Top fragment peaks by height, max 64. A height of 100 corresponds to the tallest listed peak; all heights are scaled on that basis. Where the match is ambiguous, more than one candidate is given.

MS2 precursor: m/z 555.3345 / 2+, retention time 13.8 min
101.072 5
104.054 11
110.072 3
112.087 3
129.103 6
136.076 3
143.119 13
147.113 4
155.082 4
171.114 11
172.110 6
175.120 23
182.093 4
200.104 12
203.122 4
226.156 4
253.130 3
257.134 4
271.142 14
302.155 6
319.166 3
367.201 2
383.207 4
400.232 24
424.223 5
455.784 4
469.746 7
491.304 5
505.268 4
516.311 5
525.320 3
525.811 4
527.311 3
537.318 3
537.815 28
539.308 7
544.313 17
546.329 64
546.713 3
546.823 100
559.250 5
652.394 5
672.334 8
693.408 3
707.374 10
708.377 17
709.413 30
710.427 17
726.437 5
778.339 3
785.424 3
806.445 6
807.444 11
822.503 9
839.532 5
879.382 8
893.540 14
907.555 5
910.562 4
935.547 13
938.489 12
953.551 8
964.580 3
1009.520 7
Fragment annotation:
175.120: y1
400.232: y4
726.437: y7
839.532: y8
910.562: y9
455.784: y9^2+
491.304: y10^2+
200.104: b2
271.142: b3
710.427: b7
935.547: b10
383.207: y4-NH3
539.308: y5-NH3
652.394: y6-NH3
709.413: y7-NH3
822.503: y8-NH3
893.540: y9-NH3
964.580: y10-NH3
182.093: b2-H2O
253.130: b3-H2O
367.201: b4-NH3
424.223: b5-NH3
693.408: b7-NH3
101.072: a1
172.110: a2
907.555: a10
546.329: p-H2O^2+
546.823: p-NH3^2+
155.082: internal-PG
112.087: imm. R-NH3
Top candidate: QAALGLRPGAR (confidence 0.99)
Modified residues: none
Molecular formula: C47H84N18O13
Matched intensity: 62%
Bonds covered: 6 of 10
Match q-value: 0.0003
Observed mass: 1108.654 Da
Order not shown by the fragments: G5-R7, P8-A10
Likely also present: VAMVYPKGDK, charge 2, m/z 554.30; its peaks: y1 147.113, b2 171.114, b3 302.155, y5 544.313, y6 707.374, y7 806.445

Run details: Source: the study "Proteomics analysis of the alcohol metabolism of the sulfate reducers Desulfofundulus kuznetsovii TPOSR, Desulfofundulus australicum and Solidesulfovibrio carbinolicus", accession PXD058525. Recorded for this sample: material: cells; genotype: wild type; treatment: electron donor: methanol; dose: 20 mM; medium: sulfate basal medium with cobalt and vitamin B12; time: mid-exponential phase. The sample was digested using trypsin. Fragmentation by HCD; spectra measured on Orbitrap Exploris 480.